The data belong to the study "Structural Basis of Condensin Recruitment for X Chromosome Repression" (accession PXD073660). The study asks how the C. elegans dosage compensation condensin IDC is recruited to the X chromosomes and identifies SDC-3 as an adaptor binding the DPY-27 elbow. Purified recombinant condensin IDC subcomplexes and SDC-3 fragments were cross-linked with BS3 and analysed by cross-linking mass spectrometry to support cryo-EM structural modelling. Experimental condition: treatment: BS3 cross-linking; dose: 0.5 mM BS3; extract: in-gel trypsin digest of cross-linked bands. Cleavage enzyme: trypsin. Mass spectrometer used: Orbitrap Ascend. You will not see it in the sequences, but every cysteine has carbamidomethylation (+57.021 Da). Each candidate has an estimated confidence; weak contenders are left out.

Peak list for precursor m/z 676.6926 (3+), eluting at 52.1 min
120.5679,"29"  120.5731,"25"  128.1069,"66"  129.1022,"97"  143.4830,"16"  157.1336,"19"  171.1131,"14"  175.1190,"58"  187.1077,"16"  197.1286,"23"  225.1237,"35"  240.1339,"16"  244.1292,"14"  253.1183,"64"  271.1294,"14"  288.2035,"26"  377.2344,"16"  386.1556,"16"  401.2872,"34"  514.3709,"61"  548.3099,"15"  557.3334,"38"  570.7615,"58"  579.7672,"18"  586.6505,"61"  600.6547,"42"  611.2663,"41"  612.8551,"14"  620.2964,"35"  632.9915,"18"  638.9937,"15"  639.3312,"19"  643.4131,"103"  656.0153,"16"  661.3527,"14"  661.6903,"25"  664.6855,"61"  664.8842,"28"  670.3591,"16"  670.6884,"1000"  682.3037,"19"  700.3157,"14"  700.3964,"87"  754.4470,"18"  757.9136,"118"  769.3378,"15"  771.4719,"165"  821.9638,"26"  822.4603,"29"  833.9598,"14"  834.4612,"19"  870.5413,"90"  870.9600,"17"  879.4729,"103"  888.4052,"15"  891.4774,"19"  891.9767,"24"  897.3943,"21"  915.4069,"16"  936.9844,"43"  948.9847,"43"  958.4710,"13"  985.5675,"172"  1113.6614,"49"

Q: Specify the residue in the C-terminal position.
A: Residue: arginine (R).

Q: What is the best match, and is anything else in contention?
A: {"[Acetyl]-IDDKDASQKDVQELLLR": "90%"}

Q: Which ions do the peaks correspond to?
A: precursor-H2O 3+ (670.6884), y8 (985.5675), y6 (771.4719), y13 2+ (757.9136), y5 (643.4131), y15 2+ (879.4729), y7 (870.5413), y12 2+ (700.3964), a1 (128.1069), b2-H2O (253.1183), y15 3+ (586.6505), y4 (514.3709), b10-H2O 2+ (570.7615), y1 (175.1190), y9 (1113.6614), y16 2+ (936.9844), b5-H2O (611.2663), y9 2+ (557.3334), b11-H2O 2+ (620.2964), y3 (401.2872), y14 2+ iso1 (822.4603), y11 2+ (664.8842), y2 (288.2035), y14 2+ (821.9638), b8-H2O (897.3943), b6-H2O (682.3037), b10 2+ (579.7672), y6-NH3 (754.4470), y15-NH3 2+ (870.9600), b3 (386.1556), y6-H2O 2+ (377.2344), b8 (915.4069), b7-H2O (769.3378), y14 3+ (548.3099), y10-NH3 2+ (612.8551), b2 (271.1294), b6 (700.3157), int DK (244.1292)